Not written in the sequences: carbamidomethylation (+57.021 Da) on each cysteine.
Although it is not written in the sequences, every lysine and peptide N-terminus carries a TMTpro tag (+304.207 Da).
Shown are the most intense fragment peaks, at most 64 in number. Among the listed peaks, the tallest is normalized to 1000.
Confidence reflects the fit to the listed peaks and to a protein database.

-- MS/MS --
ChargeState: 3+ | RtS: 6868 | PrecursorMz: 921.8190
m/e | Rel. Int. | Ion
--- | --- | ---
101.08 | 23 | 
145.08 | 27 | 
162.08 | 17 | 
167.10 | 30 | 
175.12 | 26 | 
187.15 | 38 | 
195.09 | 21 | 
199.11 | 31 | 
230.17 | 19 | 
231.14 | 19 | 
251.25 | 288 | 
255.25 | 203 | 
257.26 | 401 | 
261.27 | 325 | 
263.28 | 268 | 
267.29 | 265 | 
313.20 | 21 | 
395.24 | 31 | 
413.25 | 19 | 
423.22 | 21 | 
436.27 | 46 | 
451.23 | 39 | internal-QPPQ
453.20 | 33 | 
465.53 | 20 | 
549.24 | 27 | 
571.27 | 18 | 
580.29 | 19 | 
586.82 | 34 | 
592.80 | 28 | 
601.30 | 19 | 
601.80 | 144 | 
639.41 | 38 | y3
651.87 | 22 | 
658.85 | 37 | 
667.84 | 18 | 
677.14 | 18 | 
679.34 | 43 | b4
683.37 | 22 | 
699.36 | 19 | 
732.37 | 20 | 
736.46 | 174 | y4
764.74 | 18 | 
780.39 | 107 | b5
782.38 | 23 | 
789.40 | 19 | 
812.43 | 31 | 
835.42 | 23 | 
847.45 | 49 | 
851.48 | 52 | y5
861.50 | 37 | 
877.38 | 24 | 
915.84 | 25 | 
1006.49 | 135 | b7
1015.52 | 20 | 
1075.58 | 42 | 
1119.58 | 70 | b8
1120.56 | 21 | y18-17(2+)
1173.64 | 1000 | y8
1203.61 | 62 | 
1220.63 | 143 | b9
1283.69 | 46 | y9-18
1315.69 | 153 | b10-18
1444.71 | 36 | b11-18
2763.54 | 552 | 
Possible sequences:
1) MAGDTPELTLEQPPQDPSTK 0.90
Mods: only the fixed ones; Formula: C107[13C]14H197N25[15N]4O41S; Observed mass: 2762.435 Da

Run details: Biological source: Cricetulus griseus. Sample details: run type: fraction series; strain: CHO-K1 GS; material: cells; extract: tryptic peptides, high pH reversed-phase fraction; fraction: fraction 2. The digesting enzyme was trypsin. Measurements were performed with timsTOF Pro as the instrument.